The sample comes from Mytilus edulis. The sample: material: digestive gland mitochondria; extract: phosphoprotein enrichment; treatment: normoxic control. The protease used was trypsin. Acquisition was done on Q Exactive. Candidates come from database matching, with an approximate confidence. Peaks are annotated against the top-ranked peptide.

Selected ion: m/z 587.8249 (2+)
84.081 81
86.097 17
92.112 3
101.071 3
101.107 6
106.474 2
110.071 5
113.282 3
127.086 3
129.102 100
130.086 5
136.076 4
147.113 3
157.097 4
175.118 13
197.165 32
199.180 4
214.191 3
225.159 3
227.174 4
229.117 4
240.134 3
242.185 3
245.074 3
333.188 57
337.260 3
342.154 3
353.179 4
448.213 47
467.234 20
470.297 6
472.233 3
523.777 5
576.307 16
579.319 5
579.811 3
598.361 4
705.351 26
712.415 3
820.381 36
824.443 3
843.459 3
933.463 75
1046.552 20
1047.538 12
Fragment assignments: 175.118 -> y(1); 333.188 -> y(3); 448.213 -> y(4); 576.307 -> y(5); 705.351 -> y(6); 353.179 -> y(6)++; 820.381 -> y(7); 933.463 -> y(8); 467.234 -> y(8)++; 1046.552 -> y(9); 523.777 -> y(9)++; 242.185 -> b(2); 470.297 -> b(4); 225.159 -> b(2)-NH3; 337.260 -> b(3)-H2O; 824.443 -> b(7)-H2O; 101.107 -> a(1); 214.191 -> a(2); 579.319 -> prec-NH3++; 199.180 -> int. IL-CO; 227.174 -> int. IL; 229.117 -> int. LD; 84.081 -> immonium K-NH3; 86.097 -> immonium L/I
Ranking: {"KILDEKN[+0.9840]GTR": 0.99}
Calculated mass: 1173.6354 Da
Matched intensity: 69%
Bonds covered: 8 of 9
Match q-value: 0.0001
Organism: Mytilus edulis
Order not fixed by the main ion series: G8-T9